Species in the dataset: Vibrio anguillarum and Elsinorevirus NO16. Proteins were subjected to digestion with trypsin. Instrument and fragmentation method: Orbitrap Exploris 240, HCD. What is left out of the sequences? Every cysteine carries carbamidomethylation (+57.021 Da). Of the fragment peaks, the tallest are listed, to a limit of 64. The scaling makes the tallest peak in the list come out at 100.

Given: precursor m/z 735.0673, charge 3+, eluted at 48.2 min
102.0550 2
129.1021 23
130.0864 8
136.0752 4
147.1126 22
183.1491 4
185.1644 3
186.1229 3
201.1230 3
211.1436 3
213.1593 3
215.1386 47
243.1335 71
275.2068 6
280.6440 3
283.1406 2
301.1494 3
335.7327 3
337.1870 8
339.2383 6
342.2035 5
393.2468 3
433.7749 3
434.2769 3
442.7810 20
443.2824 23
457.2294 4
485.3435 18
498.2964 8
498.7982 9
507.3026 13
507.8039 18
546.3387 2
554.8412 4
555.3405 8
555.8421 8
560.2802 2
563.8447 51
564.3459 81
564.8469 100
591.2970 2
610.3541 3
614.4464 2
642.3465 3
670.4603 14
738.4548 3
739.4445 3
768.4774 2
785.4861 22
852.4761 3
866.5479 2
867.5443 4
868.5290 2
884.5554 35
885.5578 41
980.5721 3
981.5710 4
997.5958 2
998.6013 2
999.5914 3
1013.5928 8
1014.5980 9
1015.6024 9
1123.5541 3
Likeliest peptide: IVLAESVSAPIYQQLSDELK
Probability: 60%
Alternatives: something else (prob. 40%)
Assignments:
* 147.1126 = y1
* 591.2970 = y5
* 1123.5541 = y9
* 213.1593 = b2
* 129.1021 = y1-H2O
* 130.0864 = y1-NH3
* 852.4761 = b9-H2O
* 185.1644 = a2
* 102.0550 = imm E
* 136.0752 = imm Y